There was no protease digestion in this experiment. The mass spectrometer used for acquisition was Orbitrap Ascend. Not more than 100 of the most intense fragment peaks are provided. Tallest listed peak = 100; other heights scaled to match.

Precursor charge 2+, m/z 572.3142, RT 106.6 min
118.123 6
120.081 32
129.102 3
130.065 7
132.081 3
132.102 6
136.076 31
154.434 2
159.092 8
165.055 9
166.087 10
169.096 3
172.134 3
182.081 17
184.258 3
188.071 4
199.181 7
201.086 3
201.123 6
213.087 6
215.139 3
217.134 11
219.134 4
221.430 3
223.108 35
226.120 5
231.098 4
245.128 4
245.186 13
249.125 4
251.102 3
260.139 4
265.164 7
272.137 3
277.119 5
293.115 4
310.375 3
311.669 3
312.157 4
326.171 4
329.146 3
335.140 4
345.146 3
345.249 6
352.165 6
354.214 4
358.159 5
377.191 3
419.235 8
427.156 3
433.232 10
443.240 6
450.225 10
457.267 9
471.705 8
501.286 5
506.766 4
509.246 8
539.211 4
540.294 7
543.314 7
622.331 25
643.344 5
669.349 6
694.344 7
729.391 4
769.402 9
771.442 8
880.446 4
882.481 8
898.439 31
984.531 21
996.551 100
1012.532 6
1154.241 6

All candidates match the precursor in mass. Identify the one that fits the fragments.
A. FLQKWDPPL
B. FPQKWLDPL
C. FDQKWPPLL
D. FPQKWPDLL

Option D. Counting the matched b and y ions gives 4 for A, 9 for B, 6 for C and 11 for D.

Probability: 99%
Peaks accounted for: 120.081: immonium F | 132.102: y1 | 159.092: immonium W | 217.134: a2 | 245.128: b2 | 245.186: y2 | 326.171: internal PDL | 354.214: internal PQK | 443.240: internal QKW | 450.225: b7++ | 457.267: y4 | 501.286: b4 | 506.766: b8++ | 540.294: internal PQKW | 643.344: y5 | 669.349: b5-H2O | 771.442: y6 | 882.481: y7-NH3 | 984.531: a8 | 996.551: y8 | 1012.532: b8